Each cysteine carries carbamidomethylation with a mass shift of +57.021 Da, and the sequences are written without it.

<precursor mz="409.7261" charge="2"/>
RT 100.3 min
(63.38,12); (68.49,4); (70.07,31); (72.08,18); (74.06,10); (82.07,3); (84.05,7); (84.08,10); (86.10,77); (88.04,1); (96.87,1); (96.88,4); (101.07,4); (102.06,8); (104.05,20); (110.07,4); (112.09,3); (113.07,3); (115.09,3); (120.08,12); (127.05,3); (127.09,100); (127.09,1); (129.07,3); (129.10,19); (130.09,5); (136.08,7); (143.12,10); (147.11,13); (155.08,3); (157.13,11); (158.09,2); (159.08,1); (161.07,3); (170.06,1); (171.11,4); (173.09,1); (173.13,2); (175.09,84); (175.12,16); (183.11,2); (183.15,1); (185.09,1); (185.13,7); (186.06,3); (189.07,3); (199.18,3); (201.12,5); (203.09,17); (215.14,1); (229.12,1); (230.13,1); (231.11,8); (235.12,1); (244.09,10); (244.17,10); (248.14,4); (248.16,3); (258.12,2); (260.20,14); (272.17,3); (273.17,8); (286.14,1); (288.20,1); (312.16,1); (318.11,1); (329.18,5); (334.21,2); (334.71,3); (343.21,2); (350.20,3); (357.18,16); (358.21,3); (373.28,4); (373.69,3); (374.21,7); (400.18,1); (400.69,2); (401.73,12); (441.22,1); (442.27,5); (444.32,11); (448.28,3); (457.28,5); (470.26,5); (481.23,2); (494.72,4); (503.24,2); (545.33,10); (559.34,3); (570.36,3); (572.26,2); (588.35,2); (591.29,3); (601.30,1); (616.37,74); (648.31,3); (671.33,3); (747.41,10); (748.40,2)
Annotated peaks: 147.11 -> y1; 260.20 -> y2; 373.28 -> y3; 444.32 -> y4; 559.34 -> y5; 616.37 -> y6; 747.41 -> y7; 374.21 -> y7^2; 203.09 -> b2; 129.10 -> y1-H2O; 130.09 -> y1-NH3; 175.09 -> a2; 244.09 -> GDA internal; 357.18 -> GDAL internal; 84.08 -> imm(K-NH3); 86.10 -> imm(L/I); 88.04 -> imm(D); 104.05 -> imm(M)
Best match: AMGDALLK [99%]
PTMs: none
Molecular formula: C35H63N9O11S
Monoisotopic mass: 817.4368 Da
Precursor mass error: +1.1 ppm
Bond coverage: 7 of 7
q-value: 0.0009
Neutral mass: 817.438 Da
Order not shown by the fragments: none

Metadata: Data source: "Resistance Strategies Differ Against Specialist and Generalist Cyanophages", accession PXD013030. Sample conditions: organism: Synechococcus; treatment: cyanophage infection. The proteins had been digested by trypsin. Note that the data were acquired on Q Exactive with HCD fragmentation.